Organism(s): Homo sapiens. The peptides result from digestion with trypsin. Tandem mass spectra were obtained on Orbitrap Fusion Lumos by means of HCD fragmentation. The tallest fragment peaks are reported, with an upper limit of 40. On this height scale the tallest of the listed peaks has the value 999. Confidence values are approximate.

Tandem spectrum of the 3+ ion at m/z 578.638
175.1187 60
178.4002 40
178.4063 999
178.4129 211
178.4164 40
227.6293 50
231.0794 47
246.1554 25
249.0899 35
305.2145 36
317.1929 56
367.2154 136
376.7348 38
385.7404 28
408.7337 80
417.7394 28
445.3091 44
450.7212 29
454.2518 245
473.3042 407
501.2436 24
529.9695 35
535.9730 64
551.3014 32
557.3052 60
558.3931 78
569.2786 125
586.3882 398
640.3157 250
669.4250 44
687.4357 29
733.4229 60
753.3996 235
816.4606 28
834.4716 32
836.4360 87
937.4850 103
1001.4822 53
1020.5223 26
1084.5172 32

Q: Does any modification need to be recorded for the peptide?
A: Affirmative: a TMTpro tag on the N-terminus, oxidation on M4 and oxidation on M6.

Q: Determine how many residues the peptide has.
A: Length: 13 residues.

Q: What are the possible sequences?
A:
* [TMTpro]-PAIM[Oxidation]TM[Oxidation]LADHAAR: 99%

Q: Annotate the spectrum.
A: 175.1187 [y1], 227.6293 [y4++], 231.0794 [int(M[Oxidation]T-H2O)], 246.1554 [y2], 249.0899 [int(M[Oxidation]T)], 305.2145 [tag ion], 317.1929 [y3], 445.3091 [a2], 450.7212 [y8++], 454.2518 [y4], 473.3042 [b2], 501.2436 [y9++], 557.3052 [prec-CH4SO+++], 558.3931 [a3], 569.2786 [y5], 586.3882 [b3], 640.3157 [y6], 669.4250 [b4-CH4SO], 733.4229 [b4], 753.3996 [y7], 816.4606 [b5-H2O], 834.4716 [b5], 836.4360 [y8-CH4SO], 937.4850 [y9-CH4SO], 1001.4822 [y9], 1084.5172 [y10-CH4SO]

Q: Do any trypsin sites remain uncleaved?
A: Zero missed sites.

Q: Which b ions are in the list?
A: b2, b3, b4 and b5.

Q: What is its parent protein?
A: Exportin-1 (XPO1, O14980), residues 2 to 14.